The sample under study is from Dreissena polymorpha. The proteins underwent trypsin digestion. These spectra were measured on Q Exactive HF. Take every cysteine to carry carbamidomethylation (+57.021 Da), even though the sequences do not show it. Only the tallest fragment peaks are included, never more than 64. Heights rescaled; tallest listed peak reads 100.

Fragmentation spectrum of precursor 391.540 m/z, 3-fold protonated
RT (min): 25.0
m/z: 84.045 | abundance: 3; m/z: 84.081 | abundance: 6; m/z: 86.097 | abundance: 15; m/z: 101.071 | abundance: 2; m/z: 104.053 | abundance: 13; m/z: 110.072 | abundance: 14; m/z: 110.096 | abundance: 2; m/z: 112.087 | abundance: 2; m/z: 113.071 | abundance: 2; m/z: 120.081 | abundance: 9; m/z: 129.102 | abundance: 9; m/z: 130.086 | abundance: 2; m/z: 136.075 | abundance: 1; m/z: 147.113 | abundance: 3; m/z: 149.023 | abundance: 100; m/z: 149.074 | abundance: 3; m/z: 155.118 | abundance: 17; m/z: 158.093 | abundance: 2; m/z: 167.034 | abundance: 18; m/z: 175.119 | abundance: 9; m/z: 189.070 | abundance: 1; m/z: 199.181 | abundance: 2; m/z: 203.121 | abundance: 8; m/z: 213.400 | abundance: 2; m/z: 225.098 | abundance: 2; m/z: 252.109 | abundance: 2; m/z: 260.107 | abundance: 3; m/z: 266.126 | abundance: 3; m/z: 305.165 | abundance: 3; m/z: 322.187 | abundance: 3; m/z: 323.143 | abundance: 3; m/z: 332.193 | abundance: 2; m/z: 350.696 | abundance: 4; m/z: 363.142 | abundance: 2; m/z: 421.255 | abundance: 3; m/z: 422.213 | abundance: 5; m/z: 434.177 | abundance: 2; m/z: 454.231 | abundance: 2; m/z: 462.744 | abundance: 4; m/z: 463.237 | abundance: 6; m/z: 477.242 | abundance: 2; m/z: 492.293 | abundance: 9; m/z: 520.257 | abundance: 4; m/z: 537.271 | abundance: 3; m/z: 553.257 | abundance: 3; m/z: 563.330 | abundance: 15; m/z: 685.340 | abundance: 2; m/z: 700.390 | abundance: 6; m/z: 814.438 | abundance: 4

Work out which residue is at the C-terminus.
Arginine, R.

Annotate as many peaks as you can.
imm(Q-NH3)	84.045
imm(Q)	101.071
imm(M)	104.053
imm(H)	110.072
imm(R-NH3)	112.087
imm(F)	120.081
y(1)-NH3	158.093
y(1)	175.119
a(2)	203.121
y(2)	322.187
y(6)++	350.696
y(3)	421.255
y(8)-NH3++	463.237
y(4)	492.293
y(9)++	537.271
y(5)	563.330
y(6)	700.390
y(7)	814.438

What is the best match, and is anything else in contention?
#1 VMQNHAAVFR - 0.99

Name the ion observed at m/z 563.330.
mz=563.330; ion=y(5); description=the last 5 residues (AAVFR), charge 1+